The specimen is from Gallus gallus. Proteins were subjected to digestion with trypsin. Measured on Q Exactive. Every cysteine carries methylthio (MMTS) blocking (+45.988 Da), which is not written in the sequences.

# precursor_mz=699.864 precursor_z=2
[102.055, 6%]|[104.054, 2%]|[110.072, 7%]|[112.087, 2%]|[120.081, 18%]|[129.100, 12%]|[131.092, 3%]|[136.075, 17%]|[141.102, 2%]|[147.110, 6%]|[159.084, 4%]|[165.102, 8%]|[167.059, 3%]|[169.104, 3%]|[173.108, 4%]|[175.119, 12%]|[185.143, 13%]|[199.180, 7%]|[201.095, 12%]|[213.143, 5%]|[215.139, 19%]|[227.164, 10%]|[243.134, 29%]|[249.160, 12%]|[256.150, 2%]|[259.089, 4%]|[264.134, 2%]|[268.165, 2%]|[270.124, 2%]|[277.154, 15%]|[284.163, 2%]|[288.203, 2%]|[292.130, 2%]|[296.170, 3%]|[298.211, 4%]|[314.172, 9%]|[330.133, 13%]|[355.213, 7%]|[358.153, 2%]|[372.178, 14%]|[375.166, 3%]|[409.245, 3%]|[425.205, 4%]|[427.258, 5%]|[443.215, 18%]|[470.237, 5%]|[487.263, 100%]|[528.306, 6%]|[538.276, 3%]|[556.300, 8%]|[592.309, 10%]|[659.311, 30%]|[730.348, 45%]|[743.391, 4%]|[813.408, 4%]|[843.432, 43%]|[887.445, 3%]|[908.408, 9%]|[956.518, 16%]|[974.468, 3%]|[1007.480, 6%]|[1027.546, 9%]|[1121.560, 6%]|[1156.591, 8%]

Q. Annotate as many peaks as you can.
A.
175.119: y1
487.263: y5
659.311: y7
730.348: y8
843.432: y9
956.518: y10
1027.546: y11
1156.591: y12
243.134: b2
372.178: b3
443.215: b4
556.300: b5
470.237: y5-NH3
425.205: b4-H2O
215.139: a2
528.306: a5
298.211: int(ALL)
314.172: int(EAL)
427.258: int(EALL)
102.055: imm E
112.087: imm R-NH3

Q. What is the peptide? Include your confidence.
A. LEEALLAGDPAGSR - very high, 99%

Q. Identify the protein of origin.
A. Methyl-CpG binding domain protein 2 (MBD2, A0A8V0YGD8), residues 240 to 253 (not unique: other genes encoding it, 1).